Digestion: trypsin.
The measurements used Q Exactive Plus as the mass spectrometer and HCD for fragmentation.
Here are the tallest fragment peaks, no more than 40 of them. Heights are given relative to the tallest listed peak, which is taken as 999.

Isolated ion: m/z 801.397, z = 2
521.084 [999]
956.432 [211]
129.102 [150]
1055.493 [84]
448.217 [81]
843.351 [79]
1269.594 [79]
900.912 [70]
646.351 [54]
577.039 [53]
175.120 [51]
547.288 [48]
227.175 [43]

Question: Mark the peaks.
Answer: 175.120 -> y1+, 843.351 -> y6+, 956.432 -> y7+, 1055.493 -> y8+, 1269.594 -> y10+, 448.217 -> b4+, 547.288 -> b5+, 646.351 -> b6+

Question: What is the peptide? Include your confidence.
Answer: FGKDVVIDMVC(+57.02)YR (confidence 99%)

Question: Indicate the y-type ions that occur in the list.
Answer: y1, y6, y7, y8 and y10.

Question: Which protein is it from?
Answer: 2-oxoglutarate dehydrogenase E1 component (sucA, A0A0H3C4B5), residues 483 to 495.